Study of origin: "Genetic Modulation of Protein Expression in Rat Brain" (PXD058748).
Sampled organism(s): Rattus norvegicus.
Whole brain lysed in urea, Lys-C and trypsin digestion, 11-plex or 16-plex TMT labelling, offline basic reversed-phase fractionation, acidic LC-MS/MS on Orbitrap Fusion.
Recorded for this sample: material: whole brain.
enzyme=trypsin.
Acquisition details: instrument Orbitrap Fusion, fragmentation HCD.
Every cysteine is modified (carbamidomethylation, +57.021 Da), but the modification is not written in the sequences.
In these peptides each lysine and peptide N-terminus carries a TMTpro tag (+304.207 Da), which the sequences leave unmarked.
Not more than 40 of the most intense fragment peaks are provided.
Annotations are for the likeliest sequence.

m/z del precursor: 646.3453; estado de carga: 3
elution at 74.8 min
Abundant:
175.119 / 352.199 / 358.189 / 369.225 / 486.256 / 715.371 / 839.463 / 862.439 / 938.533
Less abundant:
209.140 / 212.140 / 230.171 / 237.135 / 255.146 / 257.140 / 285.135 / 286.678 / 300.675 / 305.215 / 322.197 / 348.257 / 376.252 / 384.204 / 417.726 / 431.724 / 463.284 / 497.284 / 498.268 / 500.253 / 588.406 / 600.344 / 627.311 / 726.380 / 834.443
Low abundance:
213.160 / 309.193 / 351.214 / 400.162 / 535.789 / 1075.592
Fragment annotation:
* 369.225 = y3
* 358.189 = b4++
* 715.371 = b4
* 839.463 = y7
* 352.199 = y3-NH3
* 862.439 = b5
* 175.119 = y1
* 938.533 = y8
* 726.380 = y6
* 500.253 = b6++
* 285.135 = internal FH
* 255.146 = y2-NH3
* 463.284 = b2
* 498.268 = y4
* 209.140 = internal HV-CO
* 257.140 = internal FH-CO
* 376.252 = b1
* 431.724 = b5++
* 834.443 = a5
* 497.284 = internal FHVI
* 237.135 = internal HV
* 300.675 = b3++
* 305.215 = cleaved tag
* 384.204 = internal FHV
* 600.344 = b3
* 348.257 = a1
* 627.311 = y5
* 1075.592 = y9
* 351.214 = y3-H2O
* 400.162 = internal HDF
* 213.160 = internal VI
Candidate sequences:
1. ASHDFHVIVEEPPR, 99%
Molecular formula: C81[13C]7H134N22[15N]2O25
Calculated mass: 1936.0128 Da
Mass error: +0.7 ppm
Cleavages seen: 12 of 13
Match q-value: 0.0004